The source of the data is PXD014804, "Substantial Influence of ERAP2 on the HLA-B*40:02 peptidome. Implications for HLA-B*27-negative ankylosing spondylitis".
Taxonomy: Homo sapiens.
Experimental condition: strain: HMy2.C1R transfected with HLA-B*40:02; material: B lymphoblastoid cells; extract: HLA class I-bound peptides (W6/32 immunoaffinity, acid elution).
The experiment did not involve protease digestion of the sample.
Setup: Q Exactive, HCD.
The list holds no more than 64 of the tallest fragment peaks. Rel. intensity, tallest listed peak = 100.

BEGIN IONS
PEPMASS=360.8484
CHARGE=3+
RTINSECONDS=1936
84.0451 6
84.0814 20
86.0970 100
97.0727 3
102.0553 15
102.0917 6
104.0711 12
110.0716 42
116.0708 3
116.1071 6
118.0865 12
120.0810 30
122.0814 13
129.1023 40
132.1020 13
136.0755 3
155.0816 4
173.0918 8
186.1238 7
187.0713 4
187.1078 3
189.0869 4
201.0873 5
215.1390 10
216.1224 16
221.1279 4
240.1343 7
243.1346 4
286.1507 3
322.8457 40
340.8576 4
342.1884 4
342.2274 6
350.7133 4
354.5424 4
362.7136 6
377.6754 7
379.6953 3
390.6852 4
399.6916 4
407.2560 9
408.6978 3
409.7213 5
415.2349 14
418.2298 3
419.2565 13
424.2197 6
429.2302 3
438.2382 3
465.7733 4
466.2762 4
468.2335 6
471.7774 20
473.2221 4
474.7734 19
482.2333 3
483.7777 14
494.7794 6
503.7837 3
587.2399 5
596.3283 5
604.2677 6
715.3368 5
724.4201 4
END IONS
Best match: REDGEKTFV
How sure: 90%
Modifications: none; Formula: C46H73N13O17; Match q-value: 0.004; Neutral mass: 1079.523 Da
Interpreted peaks:
118.0865: y1
286.1507: b2
587.2399: b5
715.3368: b6
408.6978: b7++
482.2333: b8++
399.6916: b7-H2O++
473.2221: b8-H2O++
84.0451: imm. E-H2O
84.0814: imm. K-NH3
102.0553: imm. E
120.0810: imm. F